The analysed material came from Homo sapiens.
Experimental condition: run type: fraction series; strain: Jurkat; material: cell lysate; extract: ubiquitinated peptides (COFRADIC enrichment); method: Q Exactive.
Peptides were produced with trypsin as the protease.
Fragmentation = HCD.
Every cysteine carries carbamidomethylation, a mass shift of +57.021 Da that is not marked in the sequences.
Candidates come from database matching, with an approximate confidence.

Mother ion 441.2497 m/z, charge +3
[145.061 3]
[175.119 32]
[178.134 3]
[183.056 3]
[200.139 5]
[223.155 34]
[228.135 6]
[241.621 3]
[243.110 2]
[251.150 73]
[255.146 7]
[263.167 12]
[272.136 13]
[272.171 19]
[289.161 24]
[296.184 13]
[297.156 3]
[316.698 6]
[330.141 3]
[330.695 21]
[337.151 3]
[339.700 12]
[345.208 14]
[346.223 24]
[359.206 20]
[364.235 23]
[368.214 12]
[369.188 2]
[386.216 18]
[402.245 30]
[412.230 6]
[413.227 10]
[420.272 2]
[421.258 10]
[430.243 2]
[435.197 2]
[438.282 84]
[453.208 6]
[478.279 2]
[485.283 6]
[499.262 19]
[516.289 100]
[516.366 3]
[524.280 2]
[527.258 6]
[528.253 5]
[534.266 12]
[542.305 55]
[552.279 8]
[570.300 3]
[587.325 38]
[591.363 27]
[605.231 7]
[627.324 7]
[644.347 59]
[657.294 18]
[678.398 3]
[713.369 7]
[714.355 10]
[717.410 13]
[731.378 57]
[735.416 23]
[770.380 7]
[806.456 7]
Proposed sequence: HLIGK[Acetyl]SGANINR
Estimated confidence: confident
Modifications: acetylation on K5 | Formula: C56H96N20O17 | Theoretical neutral mass: 1320.7262 Da | Precursor mass error: +0.8 ppm | Explained intensity: 68% | Protein: Vigilin (HDLBP, Q00341) | Residues: 449-460 | Measured neutral mass: 1320.727 Da
Assigned peaks: {"internal-SG": 145.061, "y1": 175.119, "internal-GK[Acetyl]-CO": 200.139, "a2": 223.155, "internal-GK[Acetyl]": 228.135, "internal-GAN": 243.110, "b2": 251.150, "y2-NH3": 272.136, "y2": 289.161, "b5²⁺": 296.184, "internal-SGAN": 330.141, "b6-H2O²⁺": 330.695, "b6²⁺": 339.700, "b3-H2O": 346.223, "b7-H2O²⁺": 359.206, "b3": 364.235, "b7²⁺": 368.214, "y3": 402.245, "b4": 421.258, "y4-NH3": 499.262, "y4": 516.289, "y5-NH3": 570.300, "y5": 587.325, "b5": 591.363, "y6-NH3": 627.324, "y6": 644.347, "b6": 678.398, "y7-H2O": 713.369, "y7-NH3": 714.355, "b7-H2O": 717.410, "y7": 731.378, "b7": 735.416, "b8": 806.456}